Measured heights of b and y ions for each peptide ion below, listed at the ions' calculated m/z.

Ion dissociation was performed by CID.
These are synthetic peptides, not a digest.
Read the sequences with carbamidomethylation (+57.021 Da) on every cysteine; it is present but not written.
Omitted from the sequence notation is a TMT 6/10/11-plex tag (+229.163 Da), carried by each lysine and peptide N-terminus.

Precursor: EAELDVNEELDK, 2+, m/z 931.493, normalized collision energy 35
359.2128	17	b1
376.2757	57	y1
430.2499	11	b2
491.3027	9	y2
559.2925	36	b3
604.3867	16	y3
672.3766	16	b4
716.8721	1	y10(2+)
733.4293	16	y4
787.4035	100	b5
862.4719	9	y5
886.4719	21	b6
976.5148	24	y6
1000.5148	11	b7
1075.5833	65	y7
1129.5575	16	b8
1190.6102	25	y8
1258.6001	16	b9
1303.6943	20	y9
1371.6841	7	b10
1432.7368	7	y10
1486.7111	49	b11
1503.7739	13	y11

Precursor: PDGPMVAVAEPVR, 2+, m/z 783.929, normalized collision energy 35
371.2401	20	y3
442.2499	71	b2
499.2714	8	b3
500.2827	4	y4
571.3198	4	y5
596.3242	1	b4
670.3882	5	y6
727.3646	11	b5
741.4254	14	y7
826.4330	12	b6
840.4938	4	y8
897.4702	15	b7
971.5342	1	y9
996.5386	12	b8
1067.5757	11	b9
1068.5870	15	y10
1125.6085	100	y11
1196.6183	31	b10
1240.6354	4	y12
1293.6710	1	b11
1392.7395	7	b12

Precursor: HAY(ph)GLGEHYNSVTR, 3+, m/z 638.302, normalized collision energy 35
219.6367	1	b2(2+)
276.1666	4	y2
288.6586	2	y5(2+)
341.1516	8	b3(2+)
367.2291	10	b1
369.6623	18	b4(2+)
370.1903	5	y6(2+)
375.2350	6	y3
426.2043	7	b5(2+)
438.2662	52	b2
454.7151	16	b6(2+)
462.2671	18	y4
503.2411	9	y8(2+)
519.2364	11	b7(2+)
531.7518	38	y9(2+)
576.3100	70	y5
587.7658	85	b8(2+)
588.2938	15	y10(2+)
616.8046	100	y11(2+)
669.2975	20	b9(2+)
681.2959	8	b3
726.3190	20	b10(2+)
738.3174	26	b4
739.3734	99	y6
769.8350	6	b11(2+)
773.8380	11	y13(2+)
819.3692	2	b12(2+)
851.4014	34	b5
869.8930	11	b13(2+)
876.4323	24	y7
908.4229	16	b6
1005.4749	5	y8
1037.4655	46	b7
1062.4963	9	y9
1174.5244	1	b8
1175.5803	1	y10
1232.6018	1	y11

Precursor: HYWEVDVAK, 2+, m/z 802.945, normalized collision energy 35
331.2077	2	y4(2+)
367.2291	45	b1
376.2757	36	y1
447.3128	26	y2
472.7450	2	b5(2+)
530.2924	39	b2
546.3813	97	y3
579.7927	2	b7(2+)
615.3113	4	b8(2+)
661.4082	39	y4
716.3718	28	b3
760.4766	47	y5
845.4144	56	b4
889.5192	39	y6
944.4828	27	b5
1059.5098	100	b6
1075.5985	76	y7
1158.5781	20	b7
1229.6152	19	b8
1238.6619	73	y8

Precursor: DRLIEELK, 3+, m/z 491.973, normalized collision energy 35
188.6415	3	y1(2+)
245.1835	3	y2(2+)
251.1528	29	b2(2+)
307.6948	9	b3(2+)
345.1971	21	b1
364.2368	15	b4(2+)
376.2757	100	y1
428.7581	92	b5(2+)
489.3598	1	y2
493.2794	3	b6(2+)
501.2982	3	b2
549.8215	16	b7(2+)
565.3608	38	y7(2+)
614.3823	7	b3
618.4024	68	y3
727.4664	4	b4
747.4450	33	y4
856.5090	5	b5
860.5291	8	y5
973.6131	8	y6
985.5516	8	b6
1098.6356	5	b7